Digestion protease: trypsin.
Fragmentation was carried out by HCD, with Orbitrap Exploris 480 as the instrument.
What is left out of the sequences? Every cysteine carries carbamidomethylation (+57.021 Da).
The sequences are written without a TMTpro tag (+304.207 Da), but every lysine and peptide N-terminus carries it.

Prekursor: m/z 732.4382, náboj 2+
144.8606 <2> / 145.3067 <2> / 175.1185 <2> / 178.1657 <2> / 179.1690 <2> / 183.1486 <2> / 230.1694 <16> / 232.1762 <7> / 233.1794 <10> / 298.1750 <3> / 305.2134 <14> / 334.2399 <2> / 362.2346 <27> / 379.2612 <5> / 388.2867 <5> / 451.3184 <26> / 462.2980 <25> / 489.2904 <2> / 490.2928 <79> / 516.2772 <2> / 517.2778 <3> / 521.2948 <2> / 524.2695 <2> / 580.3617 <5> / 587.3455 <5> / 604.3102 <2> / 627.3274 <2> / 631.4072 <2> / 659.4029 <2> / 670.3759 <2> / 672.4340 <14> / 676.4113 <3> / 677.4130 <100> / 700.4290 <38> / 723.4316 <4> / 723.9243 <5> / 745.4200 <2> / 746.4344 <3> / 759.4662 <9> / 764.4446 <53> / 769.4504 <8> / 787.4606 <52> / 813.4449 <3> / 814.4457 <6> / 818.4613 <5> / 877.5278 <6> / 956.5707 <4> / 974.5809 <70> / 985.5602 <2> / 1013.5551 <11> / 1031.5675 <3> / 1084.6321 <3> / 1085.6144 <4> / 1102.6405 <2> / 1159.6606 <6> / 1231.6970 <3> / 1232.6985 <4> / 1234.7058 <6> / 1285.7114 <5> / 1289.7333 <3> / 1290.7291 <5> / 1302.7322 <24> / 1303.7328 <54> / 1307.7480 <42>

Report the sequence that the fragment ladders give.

For precursor m/z 732.4382 and charge 2+: neutral mass 1462.862 Da.

y series, C-terminal end first, starting from the mass of water plus a proton (19.018):
y1 451.3184: +432.3006 = K(+304.21)
y2 580.3617: +129.0433 = E
y3 677.4130: +97.0513 = P
y4 764.4446: +87.0316 = S
y5 877.5278: +113.0832 = L/I
y6 974.5809: +97.0531 = P
y7 1102.6405: +128.0596 = Q
From the last y ion up to MH+: 361.23 = G with the terminal +304.21

With a proton (1.007) as the starting point, the b ladder from the N-terminus reads:
b1 362.2346: +361.2273 = G with the terminal +304.21
b2 490.2928: +128.0582 = Q
b3 587.3455: +97.0527 = P
b4 700.4290: +113.0835 = L/I
b5 787.4606: +87.0316 = S
b7 1013.5551: +226.0945 = possibly E + P
Subtracting water and the last b ion from MH+: 432.30 = K(+304.21)

We match the spectrum to GQPLSPEK, calculated mass 1462.864 Da. The steps do not tell L from I, so the letters chosen there are not shown by the ladders.

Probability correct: 99%
Peaks accounted for: 451.3184 y1, 580.3617 y2, 677.4130 y3, 764.4446 y4, 877.5278 y5, 974.5809 y6, 1102.6405 y7, 362.2346 b1, 490.2928 b2, 587.3455 b3, 700.4290 b4, 787.4606 b5, 1013.5551 b7, 659.4029 y3-H2O, 746.4344 y4-H2O, 956.5707 y6-H2O, 1084.6321 y7-H2O, 1085.6144 y7-NH3, 769.4504 b5-H2O, 334.2399 a1, 462.2980 a2, 672.4340 a4, 759.4662 a5, 985.5602 a7, 723.4316 prec-H2O(2+), 723.9243 prec-NH3(2+), 298.1750 int. PLS, 524.2695 int. PLSPE, 305.2134 whole tag